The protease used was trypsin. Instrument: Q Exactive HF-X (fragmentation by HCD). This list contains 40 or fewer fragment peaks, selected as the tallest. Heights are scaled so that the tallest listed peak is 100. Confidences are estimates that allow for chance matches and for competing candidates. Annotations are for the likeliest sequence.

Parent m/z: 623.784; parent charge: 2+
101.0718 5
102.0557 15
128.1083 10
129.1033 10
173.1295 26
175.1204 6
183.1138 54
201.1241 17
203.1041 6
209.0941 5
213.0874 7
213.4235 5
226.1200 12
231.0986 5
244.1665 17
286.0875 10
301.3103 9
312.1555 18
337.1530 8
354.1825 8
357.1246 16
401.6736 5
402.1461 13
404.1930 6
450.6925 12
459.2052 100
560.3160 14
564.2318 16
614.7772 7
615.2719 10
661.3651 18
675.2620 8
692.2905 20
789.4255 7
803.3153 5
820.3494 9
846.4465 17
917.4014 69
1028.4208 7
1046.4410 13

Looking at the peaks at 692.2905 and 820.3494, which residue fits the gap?
The residue matching the gap of 128.0589 is glutamine (Q), residue mass 128.0586.

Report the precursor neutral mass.
Neutral mass: 1245.553 Da; formula: (m/z − 1.00728) × 2.

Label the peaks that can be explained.
459.2052	y7 2+
917.4014	y7
183.1138	b2-H2O
173.1295	a2
692.2905	y5
312.1555	b3-H2O
201.1241	b2
244.1665	y2
564.2318	y4
102.0557	immonium E
1046.4410	y8
226.1200	int(PQ)
450.6925	y7-NH3 2+
615.2719	parent-NH3 2+
129.1033	y1-H2O
820.3494	y6
675.2620	y5-NH3
614.7772	parent-H2O 2+
213.0874	int(TE-H2O)
404.1930	y3
203.1041	int(TE-CO)
101.0718	immonium Q
231.0986	int(TE)
803.3153	y6-NH3

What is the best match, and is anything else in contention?
VTEPQQC(+57.02)C(+57.02)PK
Reliability: near certain

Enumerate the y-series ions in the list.
y2, y3, y4, y5, y6, y7 and y8.

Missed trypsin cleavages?
Zero missed sites.

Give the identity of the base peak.
The peak at m/z 459.2052 is y7 2+: the last 7 residues (PQQCCPK), charge 2+.

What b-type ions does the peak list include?
b2.